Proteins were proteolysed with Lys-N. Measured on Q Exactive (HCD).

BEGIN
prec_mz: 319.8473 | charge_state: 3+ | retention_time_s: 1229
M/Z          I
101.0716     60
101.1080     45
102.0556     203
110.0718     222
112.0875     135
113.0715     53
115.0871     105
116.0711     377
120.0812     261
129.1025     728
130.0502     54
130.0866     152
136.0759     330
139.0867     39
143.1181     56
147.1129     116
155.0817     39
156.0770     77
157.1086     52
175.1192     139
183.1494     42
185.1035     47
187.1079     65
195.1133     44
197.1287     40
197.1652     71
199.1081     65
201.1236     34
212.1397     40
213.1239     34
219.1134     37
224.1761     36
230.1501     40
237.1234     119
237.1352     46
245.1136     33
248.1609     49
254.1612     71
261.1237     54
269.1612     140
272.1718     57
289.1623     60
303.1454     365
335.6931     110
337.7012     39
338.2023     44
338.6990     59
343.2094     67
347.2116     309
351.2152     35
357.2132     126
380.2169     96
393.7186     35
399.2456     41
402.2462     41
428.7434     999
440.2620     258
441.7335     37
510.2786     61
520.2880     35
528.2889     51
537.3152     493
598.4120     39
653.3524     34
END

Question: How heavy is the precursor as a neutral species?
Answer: The expression (m/z − 1.00728) × 3 evaluates to 956.520 Da.

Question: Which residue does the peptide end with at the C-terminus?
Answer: Proline, i.e. P.

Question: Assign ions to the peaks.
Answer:
y1	116.0711
y2	187.1079
y3	343.2094
y4	440.2620
y5	537.3152
y5²⁺	269.1612
y6²⁺	347.2116
y7²⁺	428.7434
y5-NH3	520.2880
y6-NH3²⁺	338.6990
a2	237.1234
internal PP	195.1133
internal RP	254.1612
internal RPP	351.2152
immonium R-NH3	112.0875
immonium Y	136.0759

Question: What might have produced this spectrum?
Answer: TYRPPRAP [99%]

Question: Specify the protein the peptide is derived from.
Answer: Large ribosomal subunit protein uL23 N-terminal domain-containing protein (BOX15_Mlig022537g1, A0A267G2U2), residues 33 to 40; it is shared, with other genes numbering 1.

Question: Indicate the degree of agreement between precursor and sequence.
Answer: The theoretical m/z is 319.8470, which gives an error of +0.9 ppm.

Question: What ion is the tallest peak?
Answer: m/z 428.7434 is due to y7²⁺, that is, the last 7 residues (YRPPRAP), charge 2+.